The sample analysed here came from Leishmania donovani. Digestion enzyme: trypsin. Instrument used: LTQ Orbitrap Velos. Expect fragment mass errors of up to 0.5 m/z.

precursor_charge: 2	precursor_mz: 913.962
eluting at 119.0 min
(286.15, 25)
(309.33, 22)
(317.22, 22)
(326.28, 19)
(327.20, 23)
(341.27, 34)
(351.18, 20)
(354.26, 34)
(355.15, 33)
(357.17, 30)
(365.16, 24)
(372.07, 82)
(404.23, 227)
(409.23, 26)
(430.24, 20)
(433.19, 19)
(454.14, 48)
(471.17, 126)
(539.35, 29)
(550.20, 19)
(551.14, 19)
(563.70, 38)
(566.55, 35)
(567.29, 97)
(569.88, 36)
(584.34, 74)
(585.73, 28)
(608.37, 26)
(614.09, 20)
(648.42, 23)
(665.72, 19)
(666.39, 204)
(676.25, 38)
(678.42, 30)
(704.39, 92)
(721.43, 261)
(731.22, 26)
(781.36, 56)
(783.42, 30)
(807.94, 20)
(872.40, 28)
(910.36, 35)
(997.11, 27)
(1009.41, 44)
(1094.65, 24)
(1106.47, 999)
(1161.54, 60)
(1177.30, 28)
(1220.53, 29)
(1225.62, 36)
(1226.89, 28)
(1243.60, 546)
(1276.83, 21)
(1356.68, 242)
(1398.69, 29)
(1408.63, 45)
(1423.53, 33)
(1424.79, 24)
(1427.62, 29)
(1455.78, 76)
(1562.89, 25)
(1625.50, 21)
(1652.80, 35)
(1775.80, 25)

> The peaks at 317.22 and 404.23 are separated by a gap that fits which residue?
Observed 87.01, residue mass 87.03, matched to serine (S).

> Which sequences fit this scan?
  NSGLVIHPVEDFDSAAR | 99%

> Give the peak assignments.
y3 317.22, b4-18 354.26, b4 372.07, y4 404.23, b5-17 454.14, b5 471.17, b6-17 567.29, b6 584.34, y6 666.39, b7-17 704.39, b7 721.43, y7 781.36, y8 910.36, y9 1009.41, y10 1106.47, b11 1161.54, y11-18 1225.62, y11 1243.60, y12 1356.68, y13 1455.78, b16 1652.80

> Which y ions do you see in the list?
y3, y4, y6, y7, y8, y9, y10, y11, y12 and y13.

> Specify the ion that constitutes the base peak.
m/z: 1106.47 | Ion: y10 | Description: the last 10 residues (PVEDFDSAAR), charge 1+

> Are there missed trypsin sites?
Zero.